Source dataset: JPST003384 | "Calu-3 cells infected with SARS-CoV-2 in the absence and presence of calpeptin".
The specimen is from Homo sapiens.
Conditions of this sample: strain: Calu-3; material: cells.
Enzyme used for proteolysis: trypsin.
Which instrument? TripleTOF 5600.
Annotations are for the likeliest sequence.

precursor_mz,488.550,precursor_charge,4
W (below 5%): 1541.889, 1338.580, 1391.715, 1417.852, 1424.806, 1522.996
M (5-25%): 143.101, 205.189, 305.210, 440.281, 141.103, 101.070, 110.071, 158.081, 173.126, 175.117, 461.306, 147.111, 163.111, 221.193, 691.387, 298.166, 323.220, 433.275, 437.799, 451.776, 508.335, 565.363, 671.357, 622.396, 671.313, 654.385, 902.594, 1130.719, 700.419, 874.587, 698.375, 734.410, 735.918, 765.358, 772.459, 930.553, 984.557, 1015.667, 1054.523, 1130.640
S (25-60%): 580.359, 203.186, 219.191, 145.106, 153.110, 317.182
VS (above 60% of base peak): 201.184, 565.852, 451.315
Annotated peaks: [(451.315, "y1 +K(+304.21)"), (580.359, "y2 +E"), (461.306, "b1 +(+304.21)-R"), (902.594, "b5"), (1015.667, "b6 +L"), (508.335, "b6^2+"), (565.852, "b7^2+ +D"), (622.396, "b8^2+ +I"), (691.387, "y3-NH3"), (772.459, "b4-NH3"), (874.587, "a5")]
Leading candidate: (+304.21)-RIQSLLDIQEK(+304.21)
Confidence in the match: 0.99
Calculated monoisotopic mass: 1950.1723 Da; Matched intensity: 29%; Source protein: Ubiquitin carboxyl-terminal hydrolase 7 (USP7, Q93009); Position in protein: 1023-1033; Organism: Homo sapiens